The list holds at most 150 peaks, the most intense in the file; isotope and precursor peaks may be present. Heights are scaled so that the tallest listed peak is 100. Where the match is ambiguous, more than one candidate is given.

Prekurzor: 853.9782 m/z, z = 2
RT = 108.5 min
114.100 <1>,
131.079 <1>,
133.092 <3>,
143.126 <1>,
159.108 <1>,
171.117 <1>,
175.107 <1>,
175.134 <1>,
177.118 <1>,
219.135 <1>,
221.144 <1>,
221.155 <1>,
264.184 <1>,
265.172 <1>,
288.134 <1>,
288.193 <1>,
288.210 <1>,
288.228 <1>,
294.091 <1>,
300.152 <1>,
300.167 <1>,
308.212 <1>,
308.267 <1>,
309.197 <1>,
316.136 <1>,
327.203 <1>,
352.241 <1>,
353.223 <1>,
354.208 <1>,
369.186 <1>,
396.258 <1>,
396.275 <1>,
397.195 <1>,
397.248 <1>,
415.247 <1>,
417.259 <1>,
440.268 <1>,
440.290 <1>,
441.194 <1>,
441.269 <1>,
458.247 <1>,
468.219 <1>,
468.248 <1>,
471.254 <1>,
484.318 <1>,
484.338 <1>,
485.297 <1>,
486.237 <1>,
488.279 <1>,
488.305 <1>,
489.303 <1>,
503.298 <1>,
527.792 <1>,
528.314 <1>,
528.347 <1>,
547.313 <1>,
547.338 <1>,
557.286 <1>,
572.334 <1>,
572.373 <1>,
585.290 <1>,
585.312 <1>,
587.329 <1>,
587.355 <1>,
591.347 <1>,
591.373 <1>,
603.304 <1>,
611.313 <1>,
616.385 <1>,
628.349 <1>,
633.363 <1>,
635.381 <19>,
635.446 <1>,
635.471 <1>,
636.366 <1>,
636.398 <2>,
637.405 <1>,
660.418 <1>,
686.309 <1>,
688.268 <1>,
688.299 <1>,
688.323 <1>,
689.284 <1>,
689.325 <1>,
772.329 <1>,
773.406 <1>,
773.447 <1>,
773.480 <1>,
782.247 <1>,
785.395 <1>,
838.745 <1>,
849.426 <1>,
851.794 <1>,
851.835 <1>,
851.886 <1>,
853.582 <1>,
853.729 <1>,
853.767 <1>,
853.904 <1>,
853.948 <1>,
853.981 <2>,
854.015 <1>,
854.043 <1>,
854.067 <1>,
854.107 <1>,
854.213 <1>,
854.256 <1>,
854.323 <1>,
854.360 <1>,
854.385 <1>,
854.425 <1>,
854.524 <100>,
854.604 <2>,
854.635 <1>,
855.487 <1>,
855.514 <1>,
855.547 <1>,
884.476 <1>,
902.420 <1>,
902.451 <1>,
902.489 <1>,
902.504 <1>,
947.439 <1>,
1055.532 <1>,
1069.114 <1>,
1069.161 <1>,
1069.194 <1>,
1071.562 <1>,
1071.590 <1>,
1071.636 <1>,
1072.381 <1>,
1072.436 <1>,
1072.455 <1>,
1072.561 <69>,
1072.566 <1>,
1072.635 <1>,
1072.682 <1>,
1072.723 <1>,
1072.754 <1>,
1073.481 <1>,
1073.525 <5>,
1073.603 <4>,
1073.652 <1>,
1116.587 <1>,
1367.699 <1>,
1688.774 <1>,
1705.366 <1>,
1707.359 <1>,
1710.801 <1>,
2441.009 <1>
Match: no peptide assigned

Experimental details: The material is from Mus musculus. The proteins had been digested by trypsin. The instrument was TripleTOF 5600.